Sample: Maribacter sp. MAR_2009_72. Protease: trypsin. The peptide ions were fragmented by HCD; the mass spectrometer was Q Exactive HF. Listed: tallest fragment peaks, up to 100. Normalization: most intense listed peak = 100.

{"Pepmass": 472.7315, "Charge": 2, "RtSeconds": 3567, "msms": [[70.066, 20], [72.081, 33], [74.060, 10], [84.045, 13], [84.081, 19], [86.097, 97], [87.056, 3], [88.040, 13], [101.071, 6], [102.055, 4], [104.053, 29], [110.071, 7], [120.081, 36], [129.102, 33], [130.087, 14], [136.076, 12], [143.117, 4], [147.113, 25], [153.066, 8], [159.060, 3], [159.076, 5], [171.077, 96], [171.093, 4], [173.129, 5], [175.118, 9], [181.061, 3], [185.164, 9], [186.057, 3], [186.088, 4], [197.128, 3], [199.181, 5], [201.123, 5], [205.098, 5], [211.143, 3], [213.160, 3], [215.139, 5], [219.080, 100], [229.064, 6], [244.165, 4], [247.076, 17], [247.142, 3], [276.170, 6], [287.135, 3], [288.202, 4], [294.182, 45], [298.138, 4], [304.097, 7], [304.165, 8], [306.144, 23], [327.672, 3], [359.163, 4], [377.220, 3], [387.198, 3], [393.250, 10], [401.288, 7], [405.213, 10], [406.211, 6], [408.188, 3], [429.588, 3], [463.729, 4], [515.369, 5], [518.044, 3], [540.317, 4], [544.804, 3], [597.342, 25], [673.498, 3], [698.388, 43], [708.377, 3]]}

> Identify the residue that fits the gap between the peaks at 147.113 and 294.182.
The difference is 147.069, which corresponds to phenylalanine (F), residue mass 147.068.

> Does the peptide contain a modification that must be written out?
Negative.

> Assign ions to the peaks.
V immonium 72.081
T immonium 74.060
K-NH3 immonium 84.081
a(1) 88.040
M immonium 104.053
F immonium 120.081
y(1)-H2O 129.102
y(1)-NH3 130.087
y(1) 147.113
int. TG 159.076
int. GF 205.098
a(2) 219.080
b(2)-H2O 229.064
b(2) 247.076
y(2)-H2O 276.170
y(2) 294.182
int. GFV 304.165
int. TGF 306.144
y(3) 393.250
int. TGFV 405.213
y(7)-H2O²⁺ 406.211
p-H2O²⁺ 463.729
y(4) 540.317
y(5) 597.342
y(6) 698.388

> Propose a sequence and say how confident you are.
* DMTGFVFK, probability 99%